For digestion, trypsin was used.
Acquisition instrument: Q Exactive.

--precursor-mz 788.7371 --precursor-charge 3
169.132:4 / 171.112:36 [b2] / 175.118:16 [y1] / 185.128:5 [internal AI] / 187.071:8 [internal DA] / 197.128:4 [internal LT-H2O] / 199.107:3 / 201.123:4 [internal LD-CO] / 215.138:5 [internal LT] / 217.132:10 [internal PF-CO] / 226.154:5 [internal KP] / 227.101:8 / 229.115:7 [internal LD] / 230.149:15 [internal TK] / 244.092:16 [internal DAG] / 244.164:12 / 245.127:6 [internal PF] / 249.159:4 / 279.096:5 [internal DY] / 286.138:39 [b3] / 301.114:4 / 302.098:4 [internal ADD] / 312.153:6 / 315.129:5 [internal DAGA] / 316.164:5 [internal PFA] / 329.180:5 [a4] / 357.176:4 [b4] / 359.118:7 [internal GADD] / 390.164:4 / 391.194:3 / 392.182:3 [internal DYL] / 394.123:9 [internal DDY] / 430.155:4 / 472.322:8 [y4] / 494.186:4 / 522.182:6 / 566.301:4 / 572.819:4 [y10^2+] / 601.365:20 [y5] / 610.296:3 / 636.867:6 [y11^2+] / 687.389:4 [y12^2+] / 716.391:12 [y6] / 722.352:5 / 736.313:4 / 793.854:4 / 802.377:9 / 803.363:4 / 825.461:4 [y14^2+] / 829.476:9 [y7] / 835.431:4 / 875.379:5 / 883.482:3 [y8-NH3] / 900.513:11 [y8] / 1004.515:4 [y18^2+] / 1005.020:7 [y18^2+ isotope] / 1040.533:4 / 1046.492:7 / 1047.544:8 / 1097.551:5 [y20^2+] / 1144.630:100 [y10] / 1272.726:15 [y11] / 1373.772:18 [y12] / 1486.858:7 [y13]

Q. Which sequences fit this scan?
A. {"GLDAGADDYLTKPFAIDELLAR": "almost certain, 99%"}

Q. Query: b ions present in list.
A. b2, b3 and b4.